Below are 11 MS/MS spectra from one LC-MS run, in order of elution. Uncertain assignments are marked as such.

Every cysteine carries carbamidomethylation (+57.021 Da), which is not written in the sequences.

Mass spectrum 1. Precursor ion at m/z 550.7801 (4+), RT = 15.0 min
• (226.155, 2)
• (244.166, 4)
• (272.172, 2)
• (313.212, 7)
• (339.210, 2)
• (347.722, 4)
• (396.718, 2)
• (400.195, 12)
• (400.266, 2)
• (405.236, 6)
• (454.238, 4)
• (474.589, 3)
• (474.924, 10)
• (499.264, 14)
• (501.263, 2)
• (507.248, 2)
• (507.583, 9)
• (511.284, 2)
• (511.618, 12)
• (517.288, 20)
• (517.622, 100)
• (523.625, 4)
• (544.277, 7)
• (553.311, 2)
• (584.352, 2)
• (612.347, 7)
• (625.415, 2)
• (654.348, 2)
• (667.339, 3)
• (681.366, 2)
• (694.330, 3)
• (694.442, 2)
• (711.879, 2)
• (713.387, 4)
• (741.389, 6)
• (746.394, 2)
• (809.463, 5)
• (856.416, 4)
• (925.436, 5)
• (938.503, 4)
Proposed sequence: AQGQIRSPTKTHT[+79.9663]PSPTSPK selected as M+1
Conf.: speculative, 25%
Could also be: AQGQIRS[+79.9663]PTKTHTPSPTSPK selected as M+1 [speculative, 5%]
Same sequence; the site is what is uncertain.
Explained peaks (best match): 741.389 [b7], 244.166 [y2], 713.387 [y7], 667.339 [y18(3+)], 511.284 [y5-18], 226.155 [y2-18]

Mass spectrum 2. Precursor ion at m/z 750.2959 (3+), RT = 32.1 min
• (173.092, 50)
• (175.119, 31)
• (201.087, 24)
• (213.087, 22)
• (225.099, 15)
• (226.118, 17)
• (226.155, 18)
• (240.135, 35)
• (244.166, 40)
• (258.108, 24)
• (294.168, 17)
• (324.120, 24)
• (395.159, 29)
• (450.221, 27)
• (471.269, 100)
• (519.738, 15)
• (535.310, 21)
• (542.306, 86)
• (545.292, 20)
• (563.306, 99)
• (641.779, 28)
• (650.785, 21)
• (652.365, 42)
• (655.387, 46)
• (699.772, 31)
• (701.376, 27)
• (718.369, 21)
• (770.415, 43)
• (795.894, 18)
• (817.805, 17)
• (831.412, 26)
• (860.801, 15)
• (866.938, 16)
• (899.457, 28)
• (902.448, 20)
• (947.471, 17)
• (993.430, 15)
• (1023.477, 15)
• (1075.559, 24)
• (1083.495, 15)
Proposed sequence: RHSS[+79.9663]LPT[+79.9663]ES[+79.9663]DEDIAPAQR
Conf.: tentative, 55%
Could also be: RHS[+79.9663]SLPT[+79.9663]ES[+79.9663]DEDIAPAQR [tentative, 40%]
Same sequence; the site is what is uncertain.
Explained peaks (best match): 471.269 [y4], 563.306 [b5-98], 542.306 [y5], 655.387 [y6], 770.415 [y7], 240.135 [internal APA], 175.119 [y1], 899.457 [y8], 450.221 [b4-98], 294.168 [b2], 225.099 [internal HS]

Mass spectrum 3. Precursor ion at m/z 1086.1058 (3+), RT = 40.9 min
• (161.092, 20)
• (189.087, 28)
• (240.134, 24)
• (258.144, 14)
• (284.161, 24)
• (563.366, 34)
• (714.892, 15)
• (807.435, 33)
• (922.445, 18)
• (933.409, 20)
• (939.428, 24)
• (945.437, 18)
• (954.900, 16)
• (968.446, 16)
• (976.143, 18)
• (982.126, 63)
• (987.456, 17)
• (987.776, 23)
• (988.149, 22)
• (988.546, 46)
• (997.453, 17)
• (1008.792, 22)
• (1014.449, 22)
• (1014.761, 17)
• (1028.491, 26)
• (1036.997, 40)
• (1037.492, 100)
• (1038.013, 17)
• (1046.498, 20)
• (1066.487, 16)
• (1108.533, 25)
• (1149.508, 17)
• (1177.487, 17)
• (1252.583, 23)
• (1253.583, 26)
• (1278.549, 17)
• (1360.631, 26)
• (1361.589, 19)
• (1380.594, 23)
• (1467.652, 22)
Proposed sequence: TSIGSS[+79.9663]S[+79.9663]SEEYKQEDSQGSGEDEDFIRK selected as M+1
Conf.: speculative, 10%
Could also be: TSIGS[+79.9663]S[+79.9663]SSEEYKQEDSQGSGEDEDFIRK selected as M+1 [speculative, 10%]; TSIGSS[+79.9663]SS[+79.9663]EEYKQEDSQGSGEDEDFIRK selected as M+1 [speculative, 10%]; TSIGS[+79.9663]SSS[+79.9663]EEYKQEDSQGSGEDEDFIRK selected as M+1 [speculative, 5%]
Same sequence; the site is what is uncertain.
Explained peaks (best match): 563.366 [y4], 807.435 [y6], 189.087 [b2], 1253.583 [y11 13C], 1108.533 [y9], 284.161 [b3-18], 240.134 [internal SIG-18], 1252.583 [y11], 1467.652 [y13], 161.092 [a2], 922.445 [y7], 258.144 [internal SIG]

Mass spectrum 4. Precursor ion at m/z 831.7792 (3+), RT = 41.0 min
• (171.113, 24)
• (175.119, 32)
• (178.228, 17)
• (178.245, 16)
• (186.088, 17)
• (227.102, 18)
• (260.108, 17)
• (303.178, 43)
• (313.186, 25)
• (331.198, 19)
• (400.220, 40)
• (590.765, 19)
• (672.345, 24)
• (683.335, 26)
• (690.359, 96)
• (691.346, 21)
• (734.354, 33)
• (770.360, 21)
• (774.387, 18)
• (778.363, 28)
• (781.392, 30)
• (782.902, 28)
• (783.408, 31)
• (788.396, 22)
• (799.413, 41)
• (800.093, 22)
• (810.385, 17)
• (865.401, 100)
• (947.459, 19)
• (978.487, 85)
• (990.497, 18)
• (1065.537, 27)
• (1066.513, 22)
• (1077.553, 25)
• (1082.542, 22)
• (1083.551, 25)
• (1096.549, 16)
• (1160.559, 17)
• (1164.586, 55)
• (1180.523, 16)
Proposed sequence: GATTVTHRGPQTSDLQLVRDALR selected as M+1
Conf.: speculative, 25%
Explained peaks: 175.119 [y1]

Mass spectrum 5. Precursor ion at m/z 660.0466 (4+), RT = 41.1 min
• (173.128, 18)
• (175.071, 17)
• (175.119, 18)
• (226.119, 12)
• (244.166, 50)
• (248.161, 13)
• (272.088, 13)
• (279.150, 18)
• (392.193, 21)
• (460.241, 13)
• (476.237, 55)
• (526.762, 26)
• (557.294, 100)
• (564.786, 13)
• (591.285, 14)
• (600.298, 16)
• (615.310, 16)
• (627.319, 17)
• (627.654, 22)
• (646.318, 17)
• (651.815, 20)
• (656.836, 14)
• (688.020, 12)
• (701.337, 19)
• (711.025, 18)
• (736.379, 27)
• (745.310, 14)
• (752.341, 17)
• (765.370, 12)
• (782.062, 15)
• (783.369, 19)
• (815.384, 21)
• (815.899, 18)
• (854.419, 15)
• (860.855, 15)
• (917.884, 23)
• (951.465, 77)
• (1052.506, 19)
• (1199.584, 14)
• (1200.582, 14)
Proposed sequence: N[+0.9840]S[+79.9663]SPRSPTNSSEIFTPAHEENVR
Conf.: tentative, 50%
Could also be: NS[+79.9663]SPRSPTN[+0.9840]SSEIFTPAHEENVR [speculative, 15%]; NSSPRS[+79.9663]PTNSSEIFTPAHEENVR selected as M+1 [speculative, 10%]; NSS[+79.9663]PRSPTNSSEIFTPAHEENVR selected as M+1 [speculative, 5%]
Explained peaks (best match): 951.465 [y8], 476.237 [y8(2+)], 526.762 [y9(2+)], 392.193 [y6(2+)], 1052.506 [y9], 783.369 [y6], 175.119 [y1], 646.318 [y5], 600.298 [y10(2+)], 854.419 [y7], 1200.582 [y10 13C], 656.836 [y11(2+)], 1199.584 [y10], 591.285 [y10-18(2+)], 272.088 [b3-98], 765.370 [y6-18]

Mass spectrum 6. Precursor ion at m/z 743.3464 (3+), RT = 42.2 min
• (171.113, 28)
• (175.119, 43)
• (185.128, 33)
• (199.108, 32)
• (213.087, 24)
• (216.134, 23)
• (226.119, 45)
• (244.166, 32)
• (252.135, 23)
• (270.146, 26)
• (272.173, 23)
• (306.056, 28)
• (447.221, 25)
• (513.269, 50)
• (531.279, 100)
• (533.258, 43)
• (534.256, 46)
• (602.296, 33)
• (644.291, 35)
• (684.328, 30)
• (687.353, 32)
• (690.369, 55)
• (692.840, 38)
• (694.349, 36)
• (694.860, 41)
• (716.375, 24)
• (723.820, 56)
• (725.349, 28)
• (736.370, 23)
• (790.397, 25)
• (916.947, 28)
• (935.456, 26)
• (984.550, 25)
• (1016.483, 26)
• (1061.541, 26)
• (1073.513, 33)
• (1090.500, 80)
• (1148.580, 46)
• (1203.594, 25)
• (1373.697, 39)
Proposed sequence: not identified

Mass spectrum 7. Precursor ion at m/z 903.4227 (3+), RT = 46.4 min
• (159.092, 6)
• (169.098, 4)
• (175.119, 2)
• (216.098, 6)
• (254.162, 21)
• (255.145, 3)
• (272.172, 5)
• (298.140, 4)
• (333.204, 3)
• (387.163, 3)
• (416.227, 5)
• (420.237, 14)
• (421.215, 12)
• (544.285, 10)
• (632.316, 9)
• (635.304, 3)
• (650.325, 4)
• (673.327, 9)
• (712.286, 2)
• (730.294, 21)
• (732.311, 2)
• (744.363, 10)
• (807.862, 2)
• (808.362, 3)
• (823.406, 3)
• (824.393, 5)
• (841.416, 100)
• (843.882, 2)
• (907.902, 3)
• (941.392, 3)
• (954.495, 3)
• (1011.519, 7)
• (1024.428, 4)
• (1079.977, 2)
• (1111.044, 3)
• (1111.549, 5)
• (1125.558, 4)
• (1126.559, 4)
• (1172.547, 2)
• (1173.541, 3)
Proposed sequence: SEPSPGSSGGVMEQHLVQHDRDMAR selected as M+1
Conf.: tentative, 45%
Explained peaks: 744.363 [y12-18(2+)], 175.119 [y1]

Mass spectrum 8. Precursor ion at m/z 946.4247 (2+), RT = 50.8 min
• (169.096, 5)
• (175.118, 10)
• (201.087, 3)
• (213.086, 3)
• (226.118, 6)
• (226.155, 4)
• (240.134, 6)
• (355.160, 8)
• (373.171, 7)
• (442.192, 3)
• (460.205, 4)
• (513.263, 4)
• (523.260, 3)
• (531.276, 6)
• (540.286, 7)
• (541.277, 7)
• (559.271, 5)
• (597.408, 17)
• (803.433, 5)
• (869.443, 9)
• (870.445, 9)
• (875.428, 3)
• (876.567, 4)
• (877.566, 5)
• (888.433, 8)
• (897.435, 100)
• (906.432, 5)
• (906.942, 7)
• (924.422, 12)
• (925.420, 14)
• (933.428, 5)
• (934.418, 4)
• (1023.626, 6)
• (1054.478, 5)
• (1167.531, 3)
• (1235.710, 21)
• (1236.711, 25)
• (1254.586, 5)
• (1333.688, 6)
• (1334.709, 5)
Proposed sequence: AFTGREFDELS[+79.9663]PSAQR selected as M+1
Conf.: tentative, 45%
Could also be: AFTGREFDELSPS[+79.9663]AQR selected as M+1 [speculative, 15%]
Same sequence; the site is what is uncertain.
Explained peaks (best match): 925.420 [b8 13C], 924.422 [b8], 175.118 [y1], 870.445 [y8-98 13C], 869.443 [y8-98], 541.277 [y5-17], 540.286 [y5-18]

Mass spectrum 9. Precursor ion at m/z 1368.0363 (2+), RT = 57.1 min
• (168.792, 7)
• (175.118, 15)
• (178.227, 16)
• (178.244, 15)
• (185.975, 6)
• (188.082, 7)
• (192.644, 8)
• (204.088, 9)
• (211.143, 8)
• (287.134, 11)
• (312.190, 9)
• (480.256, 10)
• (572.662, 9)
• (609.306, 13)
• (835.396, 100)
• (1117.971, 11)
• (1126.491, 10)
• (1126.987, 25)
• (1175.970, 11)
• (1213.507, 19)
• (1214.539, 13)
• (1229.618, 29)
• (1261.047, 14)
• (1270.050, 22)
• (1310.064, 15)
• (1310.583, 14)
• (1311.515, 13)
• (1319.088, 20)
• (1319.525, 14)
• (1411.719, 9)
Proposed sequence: GQTPLTEGS[+79.9663]EDLDGHS[+79.9663]DPEESFAR selected as M+1
Conf.: tentative, 45%
Could also be: GQTPLT[+79.9663]EGSEDLDGHS[+79.9663]DPEESFAR selected as M+1 [speculative, 30%]; GQT[+79.9663]PLTEGSEDLDGHS[+79.9663]DPEESFAR selected as M+1 [speculative, 15%]
Same sequence; the site is what is uncertain.
Explained peaks (best match): 835.396 [y7], 1213.507 [y11-98], 175.118 [y1], 1311.515 [y11], 609.306 [y5], 287.134 [b3], 480.256 [y4], 312.190 [internal TPL]

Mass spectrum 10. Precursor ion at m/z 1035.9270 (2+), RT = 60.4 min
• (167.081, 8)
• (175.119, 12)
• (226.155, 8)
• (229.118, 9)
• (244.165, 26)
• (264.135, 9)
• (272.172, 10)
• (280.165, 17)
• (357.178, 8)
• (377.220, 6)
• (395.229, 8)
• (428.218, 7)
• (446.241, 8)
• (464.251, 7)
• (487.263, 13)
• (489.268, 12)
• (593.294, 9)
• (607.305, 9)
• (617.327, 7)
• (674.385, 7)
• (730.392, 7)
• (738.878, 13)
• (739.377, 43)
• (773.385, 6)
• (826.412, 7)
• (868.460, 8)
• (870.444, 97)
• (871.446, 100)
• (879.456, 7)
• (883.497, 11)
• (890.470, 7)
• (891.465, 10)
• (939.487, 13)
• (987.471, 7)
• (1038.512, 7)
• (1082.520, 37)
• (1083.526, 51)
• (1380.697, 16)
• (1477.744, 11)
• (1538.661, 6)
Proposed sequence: VEQALS[+79.9663]EVAS[+79.9663]S[+79.9663]LQSSAPK
Conf.: fair, 80%
Explained peaks: 244.165 [y2], 489.268 [y5], 229.118 [b2], 357.178 [b3], 226.155 [y2-18], 428.218 [b4], 617.327 [y6]

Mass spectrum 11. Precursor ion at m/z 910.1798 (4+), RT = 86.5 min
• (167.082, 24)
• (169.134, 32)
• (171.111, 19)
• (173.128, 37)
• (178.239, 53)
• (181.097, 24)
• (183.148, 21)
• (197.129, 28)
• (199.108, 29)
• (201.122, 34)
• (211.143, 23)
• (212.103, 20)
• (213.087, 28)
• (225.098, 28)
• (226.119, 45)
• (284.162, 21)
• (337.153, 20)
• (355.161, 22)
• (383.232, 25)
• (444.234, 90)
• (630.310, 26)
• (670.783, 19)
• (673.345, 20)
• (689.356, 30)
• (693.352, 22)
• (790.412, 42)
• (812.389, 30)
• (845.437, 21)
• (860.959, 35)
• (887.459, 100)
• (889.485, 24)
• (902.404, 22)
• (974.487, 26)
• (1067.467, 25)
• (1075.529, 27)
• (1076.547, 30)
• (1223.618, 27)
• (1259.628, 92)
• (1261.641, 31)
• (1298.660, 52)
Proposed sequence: VGLVEDS[+79.9663]PSTAGDGDDSPVVSLTVPSTSPPSSSGLSR selected as M+1
Conf.: speculative, 25%
Could also be: VGLVEDSPSTAGDGDDS[+79.9663]PVVSLTVPSTSPPSSSGLSR selected as M+1 [speculative, 20%]; VGLVEDSPS[+79.9663]TAGDGDDSPVVSLTVPSTSPPSSSGLSR selected as M+1 [speculative, 5%]
Same sequence; the site is what is uncertain.
Explained peaks (best match): 887.459 [y9], 1259.628 [y13], 444.234 [y9(2+)], 790.412 [y8], 1075.529 [y11], 974.487 [y10], 630.310 [y13(2+)], 383.232 [internal SPVV], 693.352 [y7], 284.162 [internal SPV]

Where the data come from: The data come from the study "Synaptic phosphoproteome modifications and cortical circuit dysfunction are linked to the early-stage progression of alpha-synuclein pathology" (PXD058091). Sample from Mus musculus. Mice were injected in the cortex or striatum with mouse alpha-synuclein preformed fibrils (PFFs) or monomeric alpha-synuclein as control to model early synucleinopathy. Phosphoproteomics of sensorimotor cortex homogenates 3 months post-injection compares PFF- versus monomer-injected animals for each injection site. Sample conditions: strain: C57; material: sensorimotor cortex homogenate; treatment: monomeric alpha-synuclein (control); time: 3 months post-injection; extract: phosphopeptide enrichment (PolyMAC). The proteins were cleaved with trypsin. Fragmentation by HCD; spectra measured on Orbitrap Fusion Lumos.